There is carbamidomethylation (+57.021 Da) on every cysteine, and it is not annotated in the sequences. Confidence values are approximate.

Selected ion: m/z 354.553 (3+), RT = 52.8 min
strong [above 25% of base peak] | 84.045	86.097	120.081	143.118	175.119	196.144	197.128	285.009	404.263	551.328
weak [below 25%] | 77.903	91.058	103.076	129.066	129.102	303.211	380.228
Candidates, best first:
  QIVGLFTKR, 0.99
Share of listed intensity explained: 62%; Backbone bonds with an ion: 4 of 8; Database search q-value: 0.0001; Precursor neutral mass: 1060.637 Da; Residues the ladder does not order: Q1-L5
Ions assigned: Q-NH3 immonium = 84.045, L/I immonium = 86.097, F immonium = 120.081, y1 = 175.119, y2 = 303.211, b4-H2O = 380.228, y3 = 404.263, y4 = 551.328

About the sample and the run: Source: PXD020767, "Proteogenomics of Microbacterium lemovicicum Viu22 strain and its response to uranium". Source organism: Microbacterium sp. LEw-1055. Experimental condition: strain: Viu22. The sample was digested using trypsin. Acquisition instrument: Q Exactive HF.